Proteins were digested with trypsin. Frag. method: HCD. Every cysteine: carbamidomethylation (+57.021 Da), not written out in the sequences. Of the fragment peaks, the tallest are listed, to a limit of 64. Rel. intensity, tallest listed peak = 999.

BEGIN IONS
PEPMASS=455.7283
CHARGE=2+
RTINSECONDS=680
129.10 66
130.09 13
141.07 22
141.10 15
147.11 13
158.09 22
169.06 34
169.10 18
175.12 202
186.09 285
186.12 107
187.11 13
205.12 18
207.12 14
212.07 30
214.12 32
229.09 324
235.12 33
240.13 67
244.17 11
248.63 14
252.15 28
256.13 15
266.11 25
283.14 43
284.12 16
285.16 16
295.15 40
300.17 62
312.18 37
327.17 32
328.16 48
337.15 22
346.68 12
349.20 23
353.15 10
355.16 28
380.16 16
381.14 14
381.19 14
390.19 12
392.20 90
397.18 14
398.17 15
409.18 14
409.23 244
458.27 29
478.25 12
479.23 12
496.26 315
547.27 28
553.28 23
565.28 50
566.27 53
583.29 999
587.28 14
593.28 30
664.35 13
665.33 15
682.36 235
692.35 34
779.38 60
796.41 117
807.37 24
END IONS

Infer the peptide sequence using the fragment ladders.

At charge 2+, a precursor m/z of 455.7283 gives a neutral mass of 909.442 Da.

y series, read from the C-terminus, starting from water plus a proton (19.018):
y1 175.12: +156.10 = R
y2 312.18: +137.06 = H
y3 409.23: +97.05 = P
y4 496.26: +87.03 = S
y5 583.29: +87.03 = S
y6 682.36: +99.07 = V
y7 796.41: +114.05 = N
MH+ exceeds the last y ion by 114.04, corresponding to a mass that would fit N, or G + G

For the b series, read from the N-terminus and start from a proton (1.007):
b2 229.09: +228.08 = possibly M + P, or N + N
b3 328.16: +99.07 = V

What the steps support is <gap 114.04>NVSSPHR; they leave the rest open.

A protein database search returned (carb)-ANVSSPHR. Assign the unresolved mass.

Gap 114.04 -> (carb)-A (114.043)
Total: 909.442 Da calculated, 909.442 Da from the precursor.

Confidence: secure
Fragment annotation:
158.09  y1-NH3
169.10  int VS-H2O
175.12  y1
186.12  int NV-CO
187.11  int VS
207.12  int PH-CO
212.07  b2-NH3
214.12  int NV
229.09  b2
235.12  int PH
248.63  y4²⁺
295.15  y2-NH3
300.17  a3
312.18  y2
328.16  b3
390.19  y7-NH3²⁺
392.20  y3-NH3
397.18  b4-H2O
398.17  b4-NH3
409.18  int SSPH
409.23  y3
478.25  y4-H2O
479.23  y4-NH3
496.26  y4
565.28  y5-H2O
566.27  y5-NH3
583.29  y5
664.35  y6-H2O
665.33  y6-NH3
682.36  y6
779.38  y7-NH3
796.41  y7